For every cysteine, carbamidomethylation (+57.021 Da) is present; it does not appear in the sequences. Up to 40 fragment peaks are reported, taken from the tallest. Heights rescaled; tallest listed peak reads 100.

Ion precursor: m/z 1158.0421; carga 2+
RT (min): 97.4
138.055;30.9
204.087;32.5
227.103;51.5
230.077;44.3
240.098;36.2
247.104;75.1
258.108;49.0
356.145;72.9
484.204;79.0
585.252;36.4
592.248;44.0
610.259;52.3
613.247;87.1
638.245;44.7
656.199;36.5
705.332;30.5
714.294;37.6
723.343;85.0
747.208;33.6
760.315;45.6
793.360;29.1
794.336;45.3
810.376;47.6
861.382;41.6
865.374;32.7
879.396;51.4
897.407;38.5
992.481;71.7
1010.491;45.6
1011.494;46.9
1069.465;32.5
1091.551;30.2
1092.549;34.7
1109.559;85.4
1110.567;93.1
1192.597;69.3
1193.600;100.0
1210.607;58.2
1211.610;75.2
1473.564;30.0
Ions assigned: 227.10 = internal PE | 230.08 = y2-17 | 240.10 = b2-18 | 247.10 = y2 | 258.11 = b2 | 356.15 = internal PEE | 484.20 = internal PEEQ | 592.25 = b5-18 | 610.26 = b5 | 613.25 = internal PEEQE | 705.33 = b6-18 | 723.34 = b6 | 760.32 = internal PEEQEF | 810.38 = b7 | 861.38 = y7-18 | 897.41 = b8 | 992.48 = b9-18 | 1010.49 = b9 | 1011.49 = b9 iso1 | 1091.55 = b10-18 | 1092.55 = b10-18 iso1 | 1109.56 = b10 | 1110.57 = b10 iso1 | 1192.60 = b11-18 | 1193.60 = b11-18 iso1 | 1210.61 = b11 | 1211.61 = b11 iso1
Top candidate: EQQSHLSSIVTPEEQEFVNN - near certain, 99%
Mods: none
Chemical formula: C98H151N27O38
Monoisotopic mass: 2314.0713 Da
Mass error: -0.7 ppm
Backbone bonds with an ion: 9 of 19
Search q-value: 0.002
From protein: Aggrecan core protein (ACAN, P16112)
Protein's organism: Homo sapiens
Cleavage: one end was not made by the enzyme
Order not shown by the fragments: E1-Q2, Q3-H5, P12-V18

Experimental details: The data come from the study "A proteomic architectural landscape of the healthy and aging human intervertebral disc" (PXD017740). Sampled organism(s): Homo sapiens. Recorded for this sample: material: intervertebral disc; extract: 4M guanidine hydrochloride extract, tryptic peptides; fraction: high pH reversed-phase fraction 2. Peptides were generated by digestion with trypsin. Which instrument and fragmentation? Orbitrap Fusion Lumos and HCD.